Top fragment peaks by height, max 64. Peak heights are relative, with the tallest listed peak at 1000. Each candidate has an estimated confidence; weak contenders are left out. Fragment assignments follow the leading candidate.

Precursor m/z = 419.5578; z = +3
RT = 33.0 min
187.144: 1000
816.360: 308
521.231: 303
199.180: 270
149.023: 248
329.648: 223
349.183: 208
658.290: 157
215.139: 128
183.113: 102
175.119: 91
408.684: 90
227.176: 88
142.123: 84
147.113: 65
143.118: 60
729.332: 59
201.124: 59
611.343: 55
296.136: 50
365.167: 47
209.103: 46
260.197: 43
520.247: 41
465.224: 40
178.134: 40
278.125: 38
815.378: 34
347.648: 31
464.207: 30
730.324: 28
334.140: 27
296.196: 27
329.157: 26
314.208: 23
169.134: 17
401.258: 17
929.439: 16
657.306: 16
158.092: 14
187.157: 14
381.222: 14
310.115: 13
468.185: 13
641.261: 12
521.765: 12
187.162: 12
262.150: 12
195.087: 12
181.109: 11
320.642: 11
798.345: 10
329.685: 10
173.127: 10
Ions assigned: 175.119 (y1 +R), 262.150 (y2 +S), 349.183 (y3 +S), 464.207 (y4 +N[Deamidated]), 521.231 (y5 +G), 658.290 (y6 +H), 329.648 (y6 2+), 729.332 (y7 +A), 365.167 (y7 2+), 816.360 (y8 +S), 408.684 (y8 2+), 929.439 (y9 +I), 465.224 (y9 2+), 521.765 (y10 2+ +L), 215.139 (b2 +TI), 158.092 (y1-NH3), 641.261 (y6-NH3), 320.642 (y6-H2O 2+), 798.345 (y8-H2O), 187.144 (a2), 173.127 (internal-IS-CO), 181.109 (internal-AH-CO), 183.113 (internal-IS-H2O), 195.087 (internal-HG), 199.180 (internal-IL-CO), 201.124 (internal-IS), 209.103 (internal-AH), 227.176 (internal-IL), 278.125 (internal-SAH-H2O), 296.136 (internal-SAH), 296.196 (internal-LIS-H2O), 310.115 (internal-HGN[Deamidated]), 314.208 (internal-LIS)
Suggested sequence: TILISAHGN[Deamidated]SSR
How sure: 0.99
Theoretical neutral mass: 1255.6521 Da
Share of listed intensity explained: 80%
Bond coverage: 10 of 11
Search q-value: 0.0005
Protein: Bisphosphoglycerate mutase (BPGM, P07738)
Protein positions: 182-193
Measured neutral mass: 1255.652 Da
Order not fixed by the main ion series: T1-I2

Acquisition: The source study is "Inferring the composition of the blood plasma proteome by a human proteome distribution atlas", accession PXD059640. Sample: Homo sapiens. The digesting enzyme was trypsin. The peptide ions were fragmented by HCD; the mass spectrometer was Q Exactive.